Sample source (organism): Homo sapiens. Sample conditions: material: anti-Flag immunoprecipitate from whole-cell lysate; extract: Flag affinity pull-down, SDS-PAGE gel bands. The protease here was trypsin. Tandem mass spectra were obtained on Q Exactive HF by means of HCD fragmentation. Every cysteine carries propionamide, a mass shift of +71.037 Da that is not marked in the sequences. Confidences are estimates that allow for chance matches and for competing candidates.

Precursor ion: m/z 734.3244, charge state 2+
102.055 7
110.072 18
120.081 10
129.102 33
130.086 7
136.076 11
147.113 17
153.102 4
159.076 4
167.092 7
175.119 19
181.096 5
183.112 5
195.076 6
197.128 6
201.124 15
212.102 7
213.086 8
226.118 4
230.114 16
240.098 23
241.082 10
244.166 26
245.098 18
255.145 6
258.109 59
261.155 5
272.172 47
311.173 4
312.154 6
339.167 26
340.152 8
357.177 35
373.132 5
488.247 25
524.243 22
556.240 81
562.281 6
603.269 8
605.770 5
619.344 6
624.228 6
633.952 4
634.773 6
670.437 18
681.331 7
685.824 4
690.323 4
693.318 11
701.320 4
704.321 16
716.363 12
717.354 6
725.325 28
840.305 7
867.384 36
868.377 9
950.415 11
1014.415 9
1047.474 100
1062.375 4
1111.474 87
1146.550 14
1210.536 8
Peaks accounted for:
102.055: immonium E
136.076: immonium Y
175.119: y1
197.128: int VP
230.114: a2
240.098: b2-18
241.082: b2-17
255.145: y2-17
258.109: b2
272.172: y2
339.167: b3-18
340.152: b3-17
357.177: b3
488.247: y4
524.243: y9-64^2
556.240: y9^2
603.269: y5
605.770: y10^2
704.321: y6
725.325: precursor-18^2
867.384: y7
950.415: y8-64
1014.415: y8
1047.474: y9-64
1111.474: y9
1146.550: y10-64
1210.536: y10
Possible peptides:
1) QEVPM(+15.99)YTDSEPR, 0.99
Formula: C61H94N16O24S
Theoretical neutral mass: 1466.6348 Da
Intensity explained: 69%
Backbone bonds with an ion: 9 of 11
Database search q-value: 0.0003
From protein: Constitutive coactivator of peroxisome proliferator-activated receptor gamma (FAM120B, Q96EK7)
Taxon: Homo sapiens
Measured neutral mass: 1466.634 Da